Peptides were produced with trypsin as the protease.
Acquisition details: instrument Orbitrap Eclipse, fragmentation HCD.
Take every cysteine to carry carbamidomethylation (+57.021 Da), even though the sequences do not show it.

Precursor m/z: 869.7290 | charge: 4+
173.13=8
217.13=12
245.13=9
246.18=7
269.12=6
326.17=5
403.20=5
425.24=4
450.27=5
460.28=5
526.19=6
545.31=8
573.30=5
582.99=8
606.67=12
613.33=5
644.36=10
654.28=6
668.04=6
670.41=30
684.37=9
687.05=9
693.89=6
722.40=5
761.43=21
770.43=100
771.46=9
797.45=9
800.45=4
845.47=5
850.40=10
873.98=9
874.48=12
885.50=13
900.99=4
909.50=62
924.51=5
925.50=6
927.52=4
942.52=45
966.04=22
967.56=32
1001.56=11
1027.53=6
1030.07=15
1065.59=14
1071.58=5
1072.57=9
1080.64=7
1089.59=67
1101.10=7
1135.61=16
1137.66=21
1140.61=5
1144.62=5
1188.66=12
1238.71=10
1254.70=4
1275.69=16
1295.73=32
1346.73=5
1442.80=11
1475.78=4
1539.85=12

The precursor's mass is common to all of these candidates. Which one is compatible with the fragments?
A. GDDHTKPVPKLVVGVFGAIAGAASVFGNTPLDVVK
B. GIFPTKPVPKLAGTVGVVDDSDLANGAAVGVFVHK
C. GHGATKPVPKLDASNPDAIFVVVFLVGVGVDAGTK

Option A, GDDHTKPVPKLVVGVFGAIAGAASVFGNTPLDVVK.

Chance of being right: 99%
Peak identities: 173.13 y3 2+, 246.18 y2, 326.17 internal PLD, 425.24 internal PLDV, 460.28 y4, 526.19 b5, 582.99 b17 3+, 606.67 b18 3+, 644.36 b12 2+, 654.28 b6, 668.04 b20 3+, 670.41 y6, 687.05 b21 3+, 693.89 b13 2+, 722.40 b14 2+, 771.46 y7, 845.47 b16 2+, 850.40 b8, 873.98 b17 2+, 874.48 b17 2+ M+1, 885.50 y8, 900.99 b18-NH3 2+, 909.50 b18 2+, 924.51 y9-H2O, 925.50 y9-NH3, 942.52 y9, 966.04 b19 2+, 1001.56 b20 2+, 1030.07 b21 2+, 1065.59 b22 2+, 1071.58 y10-H2O, 1072.57 y10-NH3, 1089.59 y10, 1101.10 b23 2+, 1135.61 b24-H2O 2+, 1144.62 b24 2+, 1275.69 y12, 1346.73 y13
Another precursor seems to contribute: SLPFGTGLGLLAYFGVK [z=2] - 450.27 y4, 613.33 y5, 684.37 y6, 797.45 y7, 967.56 y9, 1080.64 y10, 1137.66 y11, 1238.71 y12, 1295.73 y13, 1442.80 y14, 1539.85 y15